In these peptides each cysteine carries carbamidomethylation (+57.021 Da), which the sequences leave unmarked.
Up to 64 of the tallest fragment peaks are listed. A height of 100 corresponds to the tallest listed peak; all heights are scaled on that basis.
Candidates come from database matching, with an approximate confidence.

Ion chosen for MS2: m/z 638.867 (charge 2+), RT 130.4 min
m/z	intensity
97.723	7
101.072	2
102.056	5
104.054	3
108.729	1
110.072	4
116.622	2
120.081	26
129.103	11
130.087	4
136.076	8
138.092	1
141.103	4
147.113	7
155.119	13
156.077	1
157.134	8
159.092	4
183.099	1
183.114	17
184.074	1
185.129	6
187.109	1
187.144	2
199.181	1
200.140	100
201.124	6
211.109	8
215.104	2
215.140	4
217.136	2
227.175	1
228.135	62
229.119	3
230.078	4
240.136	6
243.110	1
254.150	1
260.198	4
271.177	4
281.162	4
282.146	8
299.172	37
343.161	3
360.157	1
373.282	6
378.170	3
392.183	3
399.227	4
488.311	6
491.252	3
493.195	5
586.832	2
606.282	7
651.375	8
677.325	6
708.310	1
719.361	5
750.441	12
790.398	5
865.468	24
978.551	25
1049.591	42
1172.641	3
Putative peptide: NLALDVYDLIK (0.99)
Monoisotopic mass: 1275.7075 Da
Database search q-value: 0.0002
Protein match: MIP18 family-like domain-containing protein (NEMVEDRAFT_v1g246622, A7SPP5)
Position in protein: 25-35
Species: Nematostella vectensis
Precursor neutral mass: 1275.719 Da
Stretches of unproven order: N1-L2
Fragment ions:
147.113,y1
260.198,y2
373.282,y3
488.311,y4
651.375,y5
750.441,y6
865.468,y7
978.551,y8
1049.591,y9
228.135,b2
299.172,b3
129.103,y1-H2O
130.087,y1-NH3
211.109,b2-NH3
281.162,b3-H2O
282.146,b3-NH3
200.140,a2
271.177,a3
157.134,internal LA-CO
185.129,internal LA
187.109,internal DV-CO
199.181,internal LI-CO
201.124,internal LD-CO
215.104,internal DV
227.175,internal LI
229.119,internal LD
378.170,internal DVY
392.183,internal YDL
399.227,internal ALDV
491.252,internal LDVY
493.195,internal DVYD
136.076,Y immonium

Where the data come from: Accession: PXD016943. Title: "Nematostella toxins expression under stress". This sample is of Nematostella vectensis origin. Sample conditions: material: whole polyps (3 females pooled); strain: North Carolina population; treatment: control (20 °C, normal conditions). The enzyme used for digestion was trypsin. Spectra were recorded on Q Exactive using HCD fragmentation.